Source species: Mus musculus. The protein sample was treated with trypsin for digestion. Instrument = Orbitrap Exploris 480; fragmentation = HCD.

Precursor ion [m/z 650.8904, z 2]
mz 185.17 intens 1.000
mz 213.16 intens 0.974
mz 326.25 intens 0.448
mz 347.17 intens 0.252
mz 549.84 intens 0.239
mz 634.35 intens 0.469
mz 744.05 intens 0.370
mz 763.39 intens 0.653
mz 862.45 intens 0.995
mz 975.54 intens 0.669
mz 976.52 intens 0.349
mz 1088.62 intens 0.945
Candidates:
  LVILVETEKEK (0.99)
PTMs: none
Elemental formula: C59H105N13O19
Mass error: +1.0 ppm
From protein: Phosphatidylinositol 3,4,5-trisphosphate 5-phosphatase 1 (Inpp5d, Q9ES52)
Position in protein: 360-370
Measured neutral mass: 1299.766 Da
Residues the ladder does not order: L1-V2, T7-K11
Fragment annotation:
  185.17 a2
  213.16 b2
  326.25 b3
  634.35 y5
  763.39 y6
  862.45 y7
  975.54 y8
  1088.62 y9